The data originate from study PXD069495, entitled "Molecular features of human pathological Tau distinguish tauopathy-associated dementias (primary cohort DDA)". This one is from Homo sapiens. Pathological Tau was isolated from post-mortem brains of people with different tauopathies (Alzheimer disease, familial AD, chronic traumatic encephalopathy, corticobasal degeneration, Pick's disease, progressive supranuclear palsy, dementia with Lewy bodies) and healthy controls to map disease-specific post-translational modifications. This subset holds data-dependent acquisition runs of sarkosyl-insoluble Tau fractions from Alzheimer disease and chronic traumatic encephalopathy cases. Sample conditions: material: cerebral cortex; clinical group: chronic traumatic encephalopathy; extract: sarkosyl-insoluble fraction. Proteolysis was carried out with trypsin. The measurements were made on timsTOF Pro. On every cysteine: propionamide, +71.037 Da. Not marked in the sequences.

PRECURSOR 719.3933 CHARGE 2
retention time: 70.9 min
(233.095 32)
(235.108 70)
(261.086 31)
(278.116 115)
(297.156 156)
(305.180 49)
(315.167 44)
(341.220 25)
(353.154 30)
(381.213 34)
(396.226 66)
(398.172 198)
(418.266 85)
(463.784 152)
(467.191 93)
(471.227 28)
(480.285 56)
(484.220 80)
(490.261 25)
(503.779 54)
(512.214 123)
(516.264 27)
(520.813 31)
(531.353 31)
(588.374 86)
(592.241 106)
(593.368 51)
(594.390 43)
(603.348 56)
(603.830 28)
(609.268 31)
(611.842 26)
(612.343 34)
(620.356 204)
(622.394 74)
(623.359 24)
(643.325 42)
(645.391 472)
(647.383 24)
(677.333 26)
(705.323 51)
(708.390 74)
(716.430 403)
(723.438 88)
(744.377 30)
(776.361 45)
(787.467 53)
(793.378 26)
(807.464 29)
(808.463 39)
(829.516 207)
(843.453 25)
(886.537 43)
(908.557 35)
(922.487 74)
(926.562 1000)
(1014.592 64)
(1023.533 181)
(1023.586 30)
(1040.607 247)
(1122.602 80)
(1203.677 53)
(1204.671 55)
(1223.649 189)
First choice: YAYNPLAGGLLTGK (near certain)
Mods: none; Theoretical neutral mass: 1436.7664 Da; Mass error: +3.9 ppm; Bonds covered: 10 of 13; Measured neutral mass: 1436.772 Da; Specificity: one end was not made by the enzyme
Peak labels:
235.108 b2
278.116 YN internal
305.180 y3
341.220 GGLL internal
396.226 NPLA internal
398.172 b3
418.266 y4
463.784 y10²⁺
484.220 a4
512.214 b4
520.813 y11²⁺
531.353 y5
588.374 y6
592.241 b5-NH3
609.268 b5
645.391 y7
705.323 b6-NH3
716.430 y8
776.361 b7-NH3
793.378 b7
829.516 y9
908.557 y10-H2O
926.562 y10
1023.586 y11-NH3
1040.607 y11
1203.677 y12
1204.671 y12 isotope